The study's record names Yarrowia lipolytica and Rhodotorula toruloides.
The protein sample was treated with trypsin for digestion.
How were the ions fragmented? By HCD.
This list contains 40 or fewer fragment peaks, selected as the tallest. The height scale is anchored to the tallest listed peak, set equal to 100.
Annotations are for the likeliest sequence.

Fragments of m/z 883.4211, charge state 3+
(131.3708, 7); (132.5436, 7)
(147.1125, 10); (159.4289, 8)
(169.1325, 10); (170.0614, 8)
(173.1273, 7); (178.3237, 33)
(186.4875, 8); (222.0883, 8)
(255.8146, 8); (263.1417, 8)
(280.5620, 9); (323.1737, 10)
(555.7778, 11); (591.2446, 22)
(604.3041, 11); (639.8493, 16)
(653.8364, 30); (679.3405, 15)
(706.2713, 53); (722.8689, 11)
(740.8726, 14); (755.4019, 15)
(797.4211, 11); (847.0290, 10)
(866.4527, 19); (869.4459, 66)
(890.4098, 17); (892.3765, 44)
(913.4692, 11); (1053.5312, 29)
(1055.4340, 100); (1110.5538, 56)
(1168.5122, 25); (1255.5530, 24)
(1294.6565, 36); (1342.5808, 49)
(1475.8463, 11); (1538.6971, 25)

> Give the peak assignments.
[(147.1125, "y1"), (555.7778, "b11^2"), (591.2446, "y4"), (604.3041, "b12^2"), (653.8364, "b13^2"), (706.2713, "y5"), (740.8726, "b15^2"), (755.4019, "b7"), (797.4211, "b16^2"), (869.4459, "b8"), (890.4098, "y16^2"), (892.3765, "y7"), (1053.5312, "b10"), (1055.4340, "y8"), (1110.5538, "b11"), (1168.5122, "y9"), (1255.5530, "y10"), (1342.5808, "y11"), (1538.6971, "y13")]

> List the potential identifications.
GLREGLENPSGPVSSIYSVDSC[+125.0477]EK
Probability correct: 99%

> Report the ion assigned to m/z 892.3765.
m/z 892.3765 is due to y7, that is, the last 7 residues (SVDSCEK), charge 1+.

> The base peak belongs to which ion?
The peak at m/z 1055.4340 is assigned to y8, which represents the last 8 residues (YSVDSCEK), charge 1+.

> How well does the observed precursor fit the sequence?
Error -0.8 ppm vs. calculated m/z 883.4218.